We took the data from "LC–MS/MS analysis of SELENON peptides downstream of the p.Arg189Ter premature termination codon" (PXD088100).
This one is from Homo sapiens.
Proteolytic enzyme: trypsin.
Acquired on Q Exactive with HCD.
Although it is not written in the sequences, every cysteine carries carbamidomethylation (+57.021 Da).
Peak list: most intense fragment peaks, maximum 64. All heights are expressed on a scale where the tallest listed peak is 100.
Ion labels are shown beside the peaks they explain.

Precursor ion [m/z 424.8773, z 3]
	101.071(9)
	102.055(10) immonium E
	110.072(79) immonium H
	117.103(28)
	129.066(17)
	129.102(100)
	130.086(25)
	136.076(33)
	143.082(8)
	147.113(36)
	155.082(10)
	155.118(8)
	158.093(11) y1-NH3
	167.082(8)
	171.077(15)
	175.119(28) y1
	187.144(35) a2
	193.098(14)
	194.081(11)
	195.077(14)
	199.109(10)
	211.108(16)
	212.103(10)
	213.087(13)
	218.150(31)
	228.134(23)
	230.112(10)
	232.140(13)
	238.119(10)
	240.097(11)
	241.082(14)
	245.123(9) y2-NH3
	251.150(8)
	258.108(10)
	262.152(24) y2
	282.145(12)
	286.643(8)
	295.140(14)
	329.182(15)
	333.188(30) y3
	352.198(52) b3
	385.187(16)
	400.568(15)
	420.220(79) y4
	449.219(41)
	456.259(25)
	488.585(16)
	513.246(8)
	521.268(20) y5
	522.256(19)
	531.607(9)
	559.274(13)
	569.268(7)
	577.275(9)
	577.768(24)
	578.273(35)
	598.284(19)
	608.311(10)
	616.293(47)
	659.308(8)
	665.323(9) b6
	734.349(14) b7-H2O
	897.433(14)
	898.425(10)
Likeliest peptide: TIHPESSTSASR (prob. 99%)
Modifications: none | Molecular formula: C51H85N17O21 | Theoretical neutral mass: 1271.6106 Da | Error: -0.4 ppm | Share of listed intensity explained: 31% | From protein: Centrosomal protein POC5 (POC5, Q8NA72) | Protein's organism: Homo sapiens | Precursor neutral mass: 1271.610 Da